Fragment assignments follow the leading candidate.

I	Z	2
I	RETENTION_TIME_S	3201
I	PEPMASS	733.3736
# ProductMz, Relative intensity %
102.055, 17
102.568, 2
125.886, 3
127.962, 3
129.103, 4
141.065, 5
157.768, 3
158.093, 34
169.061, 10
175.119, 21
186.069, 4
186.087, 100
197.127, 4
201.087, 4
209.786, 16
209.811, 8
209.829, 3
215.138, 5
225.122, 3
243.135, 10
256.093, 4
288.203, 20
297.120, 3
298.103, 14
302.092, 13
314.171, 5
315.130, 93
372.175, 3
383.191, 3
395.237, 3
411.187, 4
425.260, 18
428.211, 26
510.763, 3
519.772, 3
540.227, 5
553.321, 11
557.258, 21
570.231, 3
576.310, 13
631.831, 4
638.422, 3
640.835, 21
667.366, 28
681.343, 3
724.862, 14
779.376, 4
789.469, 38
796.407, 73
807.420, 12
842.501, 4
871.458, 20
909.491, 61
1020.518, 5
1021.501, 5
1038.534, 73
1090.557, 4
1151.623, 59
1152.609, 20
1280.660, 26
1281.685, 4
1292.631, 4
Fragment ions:
175.119	y1
288.203	y2
425.260	y3
553.321	y4
667.366	y5
796.407	y6
909.491	y7
1038.534	y8
519.772	y8^2
1151.623	y9
576.310	y9^2
1280.660	y10
640.835	y10^2
186.087	b2
315.130	b3
428.211	b4
557.258	b5
779.376	y6-17
1020.518	y8-18
1021.501	y8-17
510.763	y8-18^2
631.831	y10-18^2
169.061	b2-17
297.120	b3-18
298.103	b3-17
411.187	b4-17
540.227	b5-17
158.093	a2
724.862	parent-17^2
201.087	int AE
215.138	int EL-28
225.122	int EL-18
243.135	int EL
314.171	int AEL
372.175	int ELE
102.055	imm(E)
Possible identities:
- NAELEIENQHLR (prob. 99%)
Calculated mass: 1464.7321 Da
Intensity explained: 81%
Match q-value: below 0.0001
Order not fixed by the main ion series: N1-A2

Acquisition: Sample conditions: organism: Liquorilactobacillus hordei; strain: TMW 1.1822; material: whole culture cells; treatment: none (single culture); time: 10 hour; medium: water kefir medium. Protein cleavage by trypsin. Peptides were fragmented with HCD and the spectra were recorded on Q Exactive HF.